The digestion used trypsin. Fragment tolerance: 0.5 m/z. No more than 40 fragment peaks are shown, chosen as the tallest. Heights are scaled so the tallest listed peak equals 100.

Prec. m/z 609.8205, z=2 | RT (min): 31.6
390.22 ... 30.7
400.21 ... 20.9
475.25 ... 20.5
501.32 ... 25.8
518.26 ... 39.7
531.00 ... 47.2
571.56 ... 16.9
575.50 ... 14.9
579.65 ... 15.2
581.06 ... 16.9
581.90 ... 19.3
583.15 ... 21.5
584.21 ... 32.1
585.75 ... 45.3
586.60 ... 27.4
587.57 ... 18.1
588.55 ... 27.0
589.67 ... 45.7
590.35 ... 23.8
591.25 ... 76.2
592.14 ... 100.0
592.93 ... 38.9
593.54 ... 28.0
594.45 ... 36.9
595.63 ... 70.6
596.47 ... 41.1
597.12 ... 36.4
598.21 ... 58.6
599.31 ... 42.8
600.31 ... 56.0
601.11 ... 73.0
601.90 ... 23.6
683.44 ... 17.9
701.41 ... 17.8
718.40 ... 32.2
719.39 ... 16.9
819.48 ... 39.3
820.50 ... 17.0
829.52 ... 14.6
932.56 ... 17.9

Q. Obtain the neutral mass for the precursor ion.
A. That works out to 1217.626 Da: (m/z − 1.00728) × 2.

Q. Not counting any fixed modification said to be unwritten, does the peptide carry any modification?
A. None.

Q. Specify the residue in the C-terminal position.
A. K, lysine.

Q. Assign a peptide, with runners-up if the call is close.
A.
  SAQLTTVQNEK 0.99

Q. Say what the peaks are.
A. 390.22 = y(3), 400.21 = b(4), 501.32 = b(5), 518.26 = y(4), 531.00 = y(9)++, 601.11 = prec-H2O++, 683.44 = b(7)-H2O, 701.41 = b(7), 718.40 = y(6), 719.39 = y(6) iso1, 819.48 = y(7), 820.50 = y(7) iso1, 829.52 = b(8), 932.56 = y(8)

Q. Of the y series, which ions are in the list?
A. y3, y4, y6, y7, y8 and y9.

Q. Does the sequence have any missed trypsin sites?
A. No missed sites.